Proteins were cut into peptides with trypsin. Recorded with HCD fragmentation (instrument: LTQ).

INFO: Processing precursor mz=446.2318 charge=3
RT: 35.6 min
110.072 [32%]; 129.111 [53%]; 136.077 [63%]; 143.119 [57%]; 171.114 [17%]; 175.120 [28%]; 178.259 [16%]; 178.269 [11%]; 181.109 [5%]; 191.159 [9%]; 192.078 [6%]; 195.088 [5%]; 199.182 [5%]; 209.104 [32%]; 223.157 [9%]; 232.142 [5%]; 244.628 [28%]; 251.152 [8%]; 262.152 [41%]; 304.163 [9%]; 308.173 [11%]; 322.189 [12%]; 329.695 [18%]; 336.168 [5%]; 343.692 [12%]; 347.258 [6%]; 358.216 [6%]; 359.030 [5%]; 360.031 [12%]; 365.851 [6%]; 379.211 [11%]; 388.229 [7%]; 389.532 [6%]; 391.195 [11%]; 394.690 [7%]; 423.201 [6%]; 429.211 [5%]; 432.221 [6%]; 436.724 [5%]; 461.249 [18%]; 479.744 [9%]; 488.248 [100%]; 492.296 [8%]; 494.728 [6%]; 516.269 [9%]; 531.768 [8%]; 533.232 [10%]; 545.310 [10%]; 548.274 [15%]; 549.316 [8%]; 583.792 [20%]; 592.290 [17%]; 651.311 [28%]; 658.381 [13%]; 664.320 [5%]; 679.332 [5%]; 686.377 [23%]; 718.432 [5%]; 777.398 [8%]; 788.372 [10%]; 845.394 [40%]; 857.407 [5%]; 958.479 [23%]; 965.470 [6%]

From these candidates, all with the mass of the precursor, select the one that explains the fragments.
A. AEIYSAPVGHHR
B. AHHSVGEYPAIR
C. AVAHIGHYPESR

C = AVAHIGHYPESR. Matching b and y ions: 1 for A, 2 for B and 20 for C.

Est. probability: 99%
Peak assignments:
488.248,y4
136.077,immonium Y
143.119,a2
262.152,y2
845.394,y7
209.104,internal AH
110.072,immonium H
244.628,y4^2
651.311,y5
175.120,y1
958.479,y8
686.377,b7
583.792,y10^2
171.114,b2
548.274,y9^2
658.381,a7
343.692,b7^2
322.189,internal AHI
379.211,b4
391.195,y3
308.173,internal VAH
788.372,y6
479.744,y8^2
223.157,internal HI-CO
251.152,internal HI
492.296,b5
549.316,b6
394.690,y6^2
423.201,y7^2
365.851,y9^3
389.532,y10^3
195.088,internal GH
181.109,internal AH-CO